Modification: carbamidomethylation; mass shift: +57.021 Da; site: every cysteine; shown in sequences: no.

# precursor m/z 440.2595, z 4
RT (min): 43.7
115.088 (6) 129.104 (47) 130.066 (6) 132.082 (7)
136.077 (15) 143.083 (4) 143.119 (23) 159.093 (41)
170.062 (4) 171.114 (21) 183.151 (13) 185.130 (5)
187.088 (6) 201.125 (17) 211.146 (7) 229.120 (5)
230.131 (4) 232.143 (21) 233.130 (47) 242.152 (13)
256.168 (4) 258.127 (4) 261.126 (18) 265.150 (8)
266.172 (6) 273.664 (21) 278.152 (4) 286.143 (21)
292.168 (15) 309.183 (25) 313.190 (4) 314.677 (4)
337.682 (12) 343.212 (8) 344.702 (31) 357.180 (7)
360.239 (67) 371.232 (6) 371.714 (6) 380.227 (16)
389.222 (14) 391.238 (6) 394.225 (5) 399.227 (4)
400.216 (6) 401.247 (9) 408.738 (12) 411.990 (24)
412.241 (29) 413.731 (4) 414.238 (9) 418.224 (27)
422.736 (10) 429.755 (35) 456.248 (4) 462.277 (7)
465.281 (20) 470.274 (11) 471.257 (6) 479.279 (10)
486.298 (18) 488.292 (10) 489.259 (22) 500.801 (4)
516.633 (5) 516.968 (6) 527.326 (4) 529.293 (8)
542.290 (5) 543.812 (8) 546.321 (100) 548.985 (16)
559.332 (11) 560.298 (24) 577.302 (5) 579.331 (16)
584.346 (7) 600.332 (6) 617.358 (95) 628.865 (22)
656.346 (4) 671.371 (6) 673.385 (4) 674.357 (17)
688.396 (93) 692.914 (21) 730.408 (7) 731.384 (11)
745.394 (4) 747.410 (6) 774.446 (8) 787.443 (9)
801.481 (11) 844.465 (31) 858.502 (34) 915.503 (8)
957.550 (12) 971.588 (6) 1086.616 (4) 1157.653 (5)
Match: LPYKVADIGLAAWGRK
Confidence in the match: 0.99
Modified residues: none; Theoretical neutral mass: 1756.9988 Da; Explained intensity: 79%; From protein: Adenosylhomocysteinase (AHCY, P23526); Residues: 5-20; Observed mass: 1757.009 Da
Interpreted peaks:
  360.239 y3
  546.321 y4
  273.664 y4 2+
  617.358 y5
  309.183 y5 2+
  688.396 y6
  344.702 y6 2+
  801.481 y7
  401.247 y7 2+
  858.502 y8
  429.755 y8 2+
  971.588 y9
  486.298 y9 2+
  1086.616 y10
  543.812 y10 2+
  1157.653 y11
  579.331 y11 2+
  628.865 y12 2+
  692.914 y13 2+
  462.277 y13 3+
  774.446 y14 2+
  516.633 y14 3+
  548.985 y15 3+
  411.990 y15 4+
  211.146 b2
  787.443 b7
  394.225 b7 2+
  957.550 b9
  479.279 b9 2+
  129.104 y1-H2O
  343.212 y3-NH3
  529.293 y4-NH3
  265.150 y4-NH3 2+
  600.332 y5-NH3
  671.371 y6-NH3
  584.346 b5-NH3
  470.274 b9-H2O 2+
  183.151 a2
  115.088 int(AA-CO)
  143.083 int(AA)
  143.119 int(VA-CO)
  171.114 int(VA)
  185.130 int(LA)
  201.125 int(DI-CO)
  229.120 int(DI)
  230.131 int(AW-CO)
  233.130 int(PY-CO)
  242.152 int(GLA)
  256.168 int(LAA)
  258.127 int(AW)
  261.126 int(PY)
  286.143 int(VAD)
  292.168 int(YK)
  313.190 int(GLAA)
  357.180 int(ADIG)
  389.222 int(PYK)
  391.238 int(YKV)
  399.227 int(VADI)
  400.216 int(WGR)
  414.238 int(KVAD)
  488.292 int(PYKV)
  559.332 int(PYKVA)
  674.357 int(PYKVAD)
  136.077 imm. Y
  159.093 imm. W
  412.241 y15 4+ isotope
  516.968 y14 3+ isotope

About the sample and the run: The sample analysed here came from Homo sapiens. The sample was digested using trypsin. The spectra were recorded with HCD fragmentation.